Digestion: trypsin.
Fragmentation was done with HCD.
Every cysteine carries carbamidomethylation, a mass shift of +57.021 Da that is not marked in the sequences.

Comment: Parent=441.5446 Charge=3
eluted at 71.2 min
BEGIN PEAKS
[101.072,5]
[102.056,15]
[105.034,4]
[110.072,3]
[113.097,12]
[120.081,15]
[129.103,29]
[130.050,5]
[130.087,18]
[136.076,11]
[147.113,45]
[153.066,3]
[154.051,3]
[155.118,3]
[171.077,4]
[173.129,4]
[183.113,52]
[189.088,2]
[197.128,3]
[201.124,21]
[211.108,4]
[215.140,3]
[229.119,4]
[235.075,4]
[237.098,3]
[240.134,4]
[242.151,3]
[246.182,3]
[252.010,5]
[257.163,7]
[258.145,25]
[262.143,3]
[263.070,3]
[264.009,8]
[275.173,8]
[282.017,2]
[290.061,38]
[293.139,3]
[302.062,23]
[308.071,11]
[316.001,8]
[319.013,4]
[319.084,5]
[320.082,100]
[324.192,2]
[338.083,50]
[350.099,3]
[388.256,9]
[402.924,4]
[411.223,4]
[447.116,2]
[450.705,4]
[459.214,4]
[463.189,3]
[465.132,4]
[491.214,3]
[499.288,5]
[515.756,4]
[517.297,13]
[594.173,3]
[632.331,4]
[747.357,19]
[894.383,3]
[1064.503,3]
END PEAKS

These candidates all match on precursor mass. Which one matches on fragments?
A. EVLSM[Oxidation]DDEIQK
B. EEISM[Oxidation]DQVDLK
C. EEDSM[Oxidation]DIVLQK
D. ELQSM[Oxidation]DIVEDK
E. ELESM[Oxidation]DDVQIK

The answer is A, EVLSM[Oxidation]DDEIQK.

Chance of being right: 0.99
Ions assigned:
* 147.113 = y1
* 275.173 = y2
* 388.256 = y3
* 517.297 = y4
* 632.331 = y5
* 747.357 = y6
* 894.383 = y7
* 491.214 = y8(2+)
* 229.119 = b2
* 129.103 = y1-18
* 130.087 = y1-17
* 257.163 = y2-18
* 258.145 = y2-17
* 499.288 = y4-18
* 459.214 = y8-64(2+)
* 211.108 = b2-18
* 324.192 = b3-18
* 411.223 = b4-18
* 102.056 = a1
* 201.124 = a2
* 463.189 = int LSM[Oxidation]D
* 465.132 = int SM[Oxidation]DD
* 101.072 = imm Q